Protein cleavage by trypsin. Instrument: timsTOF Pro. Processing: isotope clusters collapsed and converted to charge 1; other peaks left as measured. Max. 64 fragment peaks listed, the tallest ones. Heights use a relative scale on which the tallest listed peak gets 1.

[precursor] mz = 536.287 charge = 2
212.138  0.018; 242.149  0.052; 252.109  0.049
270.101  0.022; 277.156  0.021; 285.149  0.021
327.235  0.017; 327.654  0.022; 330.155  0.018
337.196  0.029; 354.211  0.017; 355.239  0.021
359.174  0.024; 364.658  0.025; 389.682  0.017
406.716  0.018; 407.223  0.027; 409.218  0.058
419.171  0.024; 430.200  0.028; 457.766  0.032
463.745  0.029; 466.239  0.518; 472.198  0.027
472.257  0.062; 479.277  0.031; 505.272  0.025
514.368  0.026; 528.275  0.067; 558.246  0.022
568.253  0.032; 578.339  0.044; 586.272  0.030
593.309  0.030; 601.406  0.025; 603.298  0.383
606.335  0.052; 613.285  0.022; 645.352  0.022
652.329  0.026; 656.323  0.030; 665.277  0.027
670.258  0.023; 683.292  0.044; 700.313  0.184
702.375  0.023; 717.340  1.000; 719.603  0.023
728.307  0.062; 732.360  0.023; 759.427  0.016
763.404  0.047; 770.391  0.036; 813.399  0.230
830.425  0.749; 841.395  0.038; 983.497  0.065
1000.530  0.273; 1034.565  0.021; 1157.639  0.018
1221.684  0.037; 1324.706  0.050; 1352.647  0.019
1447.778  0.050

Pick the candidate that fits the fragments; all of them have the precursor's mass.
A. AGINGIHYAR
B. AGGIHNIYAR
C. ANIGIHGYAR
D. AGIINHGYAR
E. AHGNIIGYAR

D
Matched b and y ions: 5 for A, 3 for B, 5 for C, 10 for D and 4 for E.

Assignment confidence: 99%
Interpreted peaks: [(242.149, "b3"), (252.109, "int(NH)"), (359.174, "y6^2"), (409.218, "y3"), (463.745, "y8-NH3^2"), (466.239, "y4"), (472.257, "y8^2"), (578.339, "a6"), (586.272, "y5-NH3"), (603.298, "y5"), (606.335, "b6"), (700.313, "y6-NH3"), (717.340, "y6"), (813.399, "y7-NH3"), (830.425, "y7"), (983.497, "y9-NH3"), (1000.530, "y9")]